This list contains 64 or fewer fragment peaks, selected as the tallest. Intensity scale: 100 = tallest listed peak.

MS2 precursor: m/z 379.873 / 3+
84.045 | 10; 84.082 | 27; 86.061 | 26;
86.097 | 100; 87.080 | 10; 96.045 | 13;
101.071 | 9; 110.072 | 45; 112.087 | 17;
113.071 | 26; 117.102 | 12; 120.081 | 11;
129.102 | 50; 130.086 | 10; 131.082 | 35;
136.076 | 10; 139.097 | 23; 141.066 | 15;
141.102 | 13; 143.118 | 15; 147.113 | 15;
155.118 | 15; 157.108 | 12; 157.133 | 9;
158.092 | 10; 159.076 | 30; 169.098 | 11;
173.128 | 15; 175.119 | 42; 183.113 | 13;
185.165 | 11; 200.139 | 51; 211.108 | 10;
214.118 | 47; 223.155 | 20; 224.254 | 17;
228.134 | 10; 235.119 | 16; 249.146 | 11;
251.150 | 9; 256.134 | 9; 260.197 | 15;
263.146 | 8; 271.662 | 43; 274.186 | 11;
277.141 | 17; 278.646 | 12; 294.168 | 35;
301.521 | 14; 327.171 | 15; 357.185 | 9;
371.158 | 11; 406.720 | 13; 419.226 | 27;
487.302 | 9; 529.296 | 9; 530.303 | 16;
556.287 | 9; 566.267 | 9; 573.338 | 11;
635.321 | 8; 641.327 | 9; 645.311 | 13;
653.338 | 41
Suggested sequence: unknown
Observed mass: 1136.597 Da

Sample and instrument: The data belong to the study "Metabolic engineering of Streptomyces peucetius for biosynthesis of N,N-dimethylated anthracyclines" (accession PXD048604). Sample organism: Streptomyces peucetius subsp. caesius. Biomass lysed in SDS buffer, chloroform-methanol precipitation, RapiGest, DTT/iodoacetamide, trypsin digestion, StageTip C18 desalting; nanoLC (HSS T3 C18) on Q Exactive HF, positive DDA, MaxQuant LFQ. Cleaved with trypsin. MS2 spectra: HCD, acquired on Q Exactive HF.